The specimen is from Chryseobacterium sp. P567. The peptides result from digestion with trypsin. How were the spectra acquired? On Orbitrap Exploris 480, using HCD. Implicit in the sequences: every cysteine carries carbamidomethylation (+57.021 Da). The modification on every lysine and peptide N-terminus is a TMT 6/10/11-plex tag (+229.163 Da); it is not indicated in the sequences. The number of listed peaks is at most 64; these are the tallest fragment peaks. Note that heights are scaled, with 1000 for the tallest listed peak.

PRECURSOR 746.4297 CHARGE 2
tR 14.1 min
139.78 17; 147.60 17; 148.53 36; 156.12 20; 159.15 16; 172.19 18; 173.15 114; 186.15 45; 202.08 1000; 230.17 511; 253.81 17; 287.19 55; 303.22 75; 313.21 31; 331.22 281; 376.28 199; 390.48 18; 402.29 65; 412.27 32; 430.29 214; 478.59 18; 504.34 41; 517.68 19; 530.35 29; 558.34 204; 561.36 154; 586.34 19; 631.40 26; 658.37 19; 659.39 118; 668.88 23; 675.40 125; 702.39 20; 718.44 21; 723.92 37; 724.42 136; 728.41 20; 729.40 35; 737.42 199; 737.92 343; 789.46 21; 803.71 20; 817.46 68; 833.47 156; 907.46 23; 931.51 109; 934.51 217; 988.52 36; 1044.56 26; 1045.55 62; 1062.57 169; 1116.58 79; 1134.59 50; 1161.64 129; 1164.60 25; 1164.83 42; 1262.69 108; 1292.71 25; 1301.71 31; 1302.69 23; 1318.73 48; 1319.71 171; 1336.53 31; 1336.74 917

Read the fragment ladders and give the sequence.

The precursor sits at m/z 746.4297 with charge 2+, so the neutral mass is 1490.845 Da.

y ladder from the C-terminus, baseline water + proton = 19.018:
y1 376.28: +357.26 = K(+229.16)
y2 504.34: +128.06 = Q
y3 561.36: +57.02 = G
y4 675.40: +114.04 = N
y6 833.47: +158.07 = possibly A + S, or G + T
y7 934.51: +101.04 = T
y8 1062.57: +128.06 = Q
y9 1161.64: +99.07 = V
Last y -> MH+ (whole peptide): 330.21 = T with the terminal +229.16

Start at 1.007 (a proton) and follow the b series from the N-terminus:
b1 331.22: +330.21 = T with the terminal +229.16
b2 430.29: +99.07 = V
b3 558.34: +128.05 = Q
b4 659.39: +101.05 = T
b6 817.46: +158.07 = possibly A + S, or G + T
b7 931.51: +114.05 = N
b8 988.52: +57.01 = G
b9 1116.58: +128.06 = Q
Gap between the last b ion and the whole peptide (MH+, less water): 357.26 = K(+229.16)

Sequence with mass gaps: TVQT[158.07 Da]NGQK.

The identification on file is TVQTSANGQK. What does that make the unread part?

The gap of 158.07 is SA, calculated 158.069.
Whole peptide: calculated 1490.846 Da, measured 1490.845.

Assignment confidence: very high
Annotated peaks: 230.17 = intact tag, 303.22 = a(1), 331.22 = b(1), 376.28 = y(1), 402.29 = a(2), 412.27 = b(2)-H2O, 430.29 = b(2), 504.34 = y(2), 530.35 = a(3), 558.34 = b(3), 561.36 = y(3), 631.40 = a(4), 658.37 = y(4)-NH3, 659.39 = b(4), 675.40 = y(4), 728.41 = b(5)-H2O, 729.40 = b(5)-NH3, 737.42 = precursor-H2O²⁺, 737.92 = precursor-NH3²⁺, 817.46 = b(6), 833.47 = y(6), 931.51 = b(7), 934.51 = y(7), 988.52 = b(8), 1044.56 = y(8)-H2O, 1045.55 = y(8)-NH3, 1062.57 = y(8), 1116.58 = b(9), 1161.64 = y(9)